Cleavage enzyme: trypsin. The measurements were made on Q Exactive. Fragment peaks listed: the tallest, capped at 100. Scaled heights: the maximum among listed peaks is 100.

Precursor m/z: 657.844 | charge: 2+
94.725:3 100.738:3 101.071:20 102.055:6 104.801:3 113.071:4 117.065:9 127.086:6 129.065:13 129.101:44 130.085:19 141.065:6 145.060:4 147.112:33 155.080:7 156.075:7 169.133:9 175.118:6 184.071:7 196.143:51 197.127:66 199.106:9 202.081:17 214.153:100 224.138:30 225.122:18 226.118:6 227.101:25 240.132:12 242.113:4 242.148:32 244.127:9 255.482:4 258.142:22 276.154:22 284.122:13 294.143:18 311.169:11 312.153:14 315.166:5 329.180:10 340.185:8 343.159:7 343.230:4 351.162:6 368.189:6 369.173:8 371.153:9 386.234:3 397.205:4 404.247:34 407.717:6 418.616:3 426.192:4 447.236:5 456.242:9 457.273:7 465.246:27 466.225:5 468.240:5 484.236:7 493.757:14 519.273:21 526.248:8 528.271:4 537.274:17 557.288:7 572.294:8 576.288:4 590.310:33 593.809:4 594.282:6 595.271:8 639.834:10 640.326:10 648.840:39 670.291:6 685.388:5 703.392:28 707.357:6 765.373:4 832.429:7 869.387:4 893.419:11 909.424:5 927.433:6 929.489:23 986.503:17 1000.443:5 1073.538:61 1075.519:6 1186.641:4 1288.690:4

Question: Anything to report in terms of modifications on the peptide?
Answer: No reportable modification.

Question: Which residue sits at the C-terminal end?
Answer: Residue: lysine (K).

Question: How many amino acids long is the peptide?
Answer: The peptide has 12 residues.

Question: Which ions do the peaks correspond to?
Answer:
mz,ion
147.112,y1 +K
276.154,y2 +E
404.247,y3 +K
519.273,y4 +D
590.310,y5 +A
703.392,y6 +L
832.429,y7 +E
929.489,y8 +P
465.246,y8^2
986.503,y9 +G
493.757,y9^2
1073.538,y10 +S
537.274,y10^2
242.148,b2 +QL
329.180,b3 +S
129.101,y1-H2O
130.085,y1-NH3
258.142,y2-H2O
386.234,y3-H2O
572.294,y5-H2O
685.388,y6-H2O
407.717,y7-H2O^2
456.242,y8-H2O^2
528.271,y10-H2O^2
224.138,b2-H2O
225.122,b2-NH3
311.169,b3-H2O
312.153,b3-NH3
368.189,b4-H2O
369.173,b4-NH3
466.225,b5-NH3
594.282,b6-H2O
595.271,b6-NH3
101.071,a1
214.153,a2
648.840,p-H2O^2
117.065,internal SG-CO
127.086,internal GP-CO
145.060,internal SG
155.080,internal GP
199.106,internal PE-CO
227.101,internal PE
242.113,internal SGP
244.127,internal DK
284.122,internal GPE
315.166,internal ADK
340.185,internal PEL
371.153,internal SGPE
397.205,internal GPEL
526.248,internal PELAD
102.055,imm(E)

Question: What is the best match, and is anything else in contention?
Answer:
1. QLSGPELADKEK [99%]